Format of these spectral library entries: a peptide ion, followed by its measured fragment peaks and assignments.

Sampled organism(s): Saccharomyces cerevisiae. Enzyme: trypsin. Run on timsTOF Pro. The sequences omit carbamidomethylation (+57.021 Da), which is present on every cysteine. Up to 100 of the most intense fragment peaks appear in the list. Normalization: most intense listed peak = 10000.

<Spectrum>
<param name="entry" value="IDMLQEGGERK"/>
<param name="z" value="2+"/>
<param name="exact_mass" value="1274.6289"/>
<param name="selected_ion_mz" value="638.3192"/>
<moz>229.117 360.158 445.246 473.241 546.298 657.319 675.307 675.340 786.369 803.374 803.398 916.483 1047.522 1162.547 1257.615 1275.634</moz>
<relInt>220 563 118 282 867 104 164 904 214 117 1394 722 923 983 376 10000</relInt>
<ann>"b2" "b3" "a4" "b4" "y5" "" "" "y6" "y7-NH3" "" "y7" "y8" "y9" "y10" "" "p"</ann>
</Spectrum>
How sure: 99%